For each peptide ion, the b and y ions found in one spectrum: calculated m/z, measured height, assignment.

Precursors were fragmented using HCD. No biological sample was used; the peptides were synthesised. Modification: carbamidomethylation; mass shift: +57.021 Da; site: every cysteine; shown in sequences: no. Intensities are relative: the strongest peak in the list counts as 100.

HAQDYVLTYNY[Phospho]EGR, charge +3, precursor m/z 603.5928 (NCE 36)
(175.119 39) (y1)
(209.103 33) (b2)
(232.140 33) (y2)
(337.162 6) (b3)
(361.183 10) (y3)
(441.163 10) (y6^2+)
(452.189 67) (b4)
(604.213 69) (y4)
(615.252 100) (b5)
(714.321 93) (b6)
(718.256 99) (y5)
(827.405 23) (b7)
(881.319 79) (y6)
(928.452 5) (b8)
(982.367 70) (y7)
(1095.451 19) (y8)

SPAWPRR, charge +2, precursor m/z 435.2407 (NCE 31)
(175.119 91) (y1)
(185.092 49) (b2)
(256.129 61) (b3)
(307.680 23) (y4^2+)
(331.220 3) (y2)
(343.198 23) (y5^2+)
(391.725 100) (y6^2+)
(428.273 75) (y3)
(442.208 12) (b4)
(614.352 21) (y4)
(685.389 30) (y5)
(695.362 19) (b6)
(782.442 3) (y6)

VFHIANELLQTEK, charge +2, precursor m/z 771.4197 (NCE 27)
(147.113 10) (y1)
(247.144 4) (b2)
(276.155 6) (y2)
(377.203 10) (y3)
(384.203 79) (b3)
(497.287 23) (b4)
(505.262 10) (y4)
(568.324 12) (b5)
(618.346 8) (y5)
(648.351 100) (y11^2+)
(682.367 4) (b6)
(721.886 17) (y12^2+)
(731.430 8) (y6)
(811.410 8) (b7)
(860.472 6) (y7)
(924.494 8) (b8)
(974.515 19) (y8)
(1037.578 8) (b9)
(1045.552 67) (y9)
(1158.636 40) (y10)
(1165.636 6) (b10)
(1295.695 6) (y11)

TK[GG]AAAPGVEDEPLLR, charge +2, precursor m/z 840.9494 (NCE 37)
(175.119 17) (y1)
(288.203 3) (y2)
(344.193 8) (b2)
(415.230 10) (b3)
(486.267 8) (b4)
(498.340 43) (y4)
(557.304 6) (b5)
(627.382 46) (y5)
(742.409 11) (y6)
(871.452 5) (y7)
(970.520 3) (y8)
(1027.542 12) (y9)
(1124.595 100) (y10)
(1195.632 19) (y11)
(1266.669 22) (y12)
(1337.706 36) (y13)

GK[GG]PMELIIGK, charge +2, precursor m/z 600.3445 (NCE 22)
(147.113 2) (y1)
(204.134 3) (y2)
(300.167 47) (b2)
(317.218 3) (y3)
(430.302 1) (y4)
(450.765 4) (y8^2+)
(571.834 3) (y9^2+)
(657.302 1) (b5)
(672.429 1) (y6)
(770.387 1) (b6)
(883.471 3) (b7)
(900.522 100) (y8)
(996.555 4) (b8)